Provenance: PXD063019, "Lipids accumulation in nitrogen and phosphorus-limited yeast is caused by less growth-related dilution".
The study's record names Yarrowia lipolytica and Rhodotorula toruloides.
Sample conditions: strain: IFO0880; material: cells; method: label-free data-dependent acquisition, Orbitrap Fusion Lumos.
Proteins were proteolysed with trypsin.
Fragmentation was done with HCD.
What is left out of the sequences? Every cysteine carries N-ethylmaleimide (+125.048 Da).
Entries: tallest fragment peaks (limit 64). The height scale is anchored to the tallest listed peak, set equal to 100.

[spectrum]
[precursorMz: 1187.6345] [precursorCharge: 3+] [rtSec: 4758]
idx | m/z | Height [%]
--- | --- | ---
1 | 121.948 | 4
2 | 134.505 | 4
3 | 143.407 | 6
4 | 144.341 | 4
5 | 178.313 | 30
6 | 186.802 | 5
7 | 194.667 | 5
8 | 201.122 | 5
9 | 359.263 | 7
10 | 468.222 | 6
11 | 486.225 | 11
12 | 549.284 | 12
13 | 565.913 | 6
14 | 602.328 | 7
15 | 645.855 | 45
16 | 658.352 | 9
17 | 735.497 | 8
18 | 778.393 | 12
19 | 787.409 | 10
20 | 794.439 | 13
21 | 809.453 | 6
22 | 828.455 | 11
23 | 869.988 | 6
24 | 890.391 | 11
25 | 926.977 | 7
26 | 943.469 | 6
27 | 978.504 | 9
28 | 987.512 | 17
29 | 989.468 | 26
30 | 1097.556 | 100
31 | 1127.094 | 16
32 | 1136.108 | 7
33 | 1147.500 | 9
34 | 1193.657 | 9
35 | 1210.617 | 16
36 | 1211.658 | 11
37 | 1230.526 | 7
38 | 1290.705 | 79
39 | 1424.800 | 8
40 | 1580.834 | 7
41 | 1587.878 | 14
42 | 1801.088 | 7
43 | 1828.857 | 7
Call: LSLSPPNAANTTHASPLSLTPSLPPVSTPAAAASPPK - 0.60
Observed mass: 3559.882 Da
Labelled peaks: 201.122 b2; 468.222 int(PNAAN); 645.855 y14^2; 794.439 y17^2; 809.453 y9; 978.504 b20-H2O^2; 987.512 b20^2; 1127.094 b23-H2O^2; 1136.108 b23^2; 1193.657 y13; 1290.705 y14; 1580.834 y33^2; 1587.878 y17